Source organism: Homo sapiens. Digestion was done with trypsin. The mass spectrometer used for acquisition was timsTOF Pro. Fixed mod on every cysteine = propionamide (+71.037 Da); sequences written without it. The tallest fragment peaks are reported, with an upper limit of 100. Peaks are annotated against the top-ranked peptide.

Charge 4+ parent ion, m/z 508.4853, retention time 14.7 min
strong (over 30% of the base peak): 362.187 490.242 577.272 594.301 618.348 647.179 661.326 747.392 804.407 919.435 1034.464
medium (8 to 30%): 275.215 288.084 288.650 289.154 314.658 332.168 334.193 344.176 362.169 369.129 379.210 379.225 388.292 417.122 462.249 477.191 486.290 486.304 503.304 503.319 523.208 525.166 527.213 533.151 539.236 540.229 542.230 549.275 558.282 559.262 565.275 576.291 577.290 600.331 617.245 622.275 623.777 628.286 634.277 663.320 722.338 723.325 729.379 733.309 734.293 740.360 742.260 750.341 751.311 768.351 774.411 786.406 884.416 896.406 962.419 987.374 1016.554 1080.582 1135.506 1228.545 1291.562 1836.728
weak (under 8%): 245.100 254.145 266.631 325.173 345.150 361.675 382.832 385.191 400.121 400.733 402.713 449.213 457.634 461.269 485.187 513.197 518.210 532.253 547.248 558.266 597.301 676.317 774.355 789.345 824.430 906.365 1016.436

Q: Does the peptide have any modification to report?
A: No reportable modification.

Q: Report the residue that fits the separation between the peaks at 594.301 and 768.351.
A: Peak-to-peak difference 174.050; matches cysteine (C) with propionamide, residue mass 174.046.

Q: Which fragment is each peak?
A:
388.292,y3 +LKK
503.319,y4 +D
618.348,y5 +D
747.392,y6 +E
804.407,y7 +G
402.713,y7++
919.435,y8 +D
1034.464,y9 +D
1135.506,y10 +T
379.210,b3 +QLH
594.301,b5 +QS
768.351,b6 +C
896.406,b7 +Q
486.290,y4-NH3
600.331,y5-H2O
729.379,y6-H2O
786.406,y7-H2O
559.262,y10-H2O++
623.777,y11-NH3++
362.187,b3-NH3
490.242,b4-NH3
576.291,b5-H2O
577.272,b5-NH3
288.650,b5-H2O++
750.341,b6-H2O
288.084,int(DDG)

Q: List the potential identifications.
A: QLHQSCQTDDGEDDLKK
Conf.: secure
Not ruled out: none found

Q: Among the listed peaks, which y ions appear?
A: y3, y4, y5, y6, y7, y8, y9 and y10.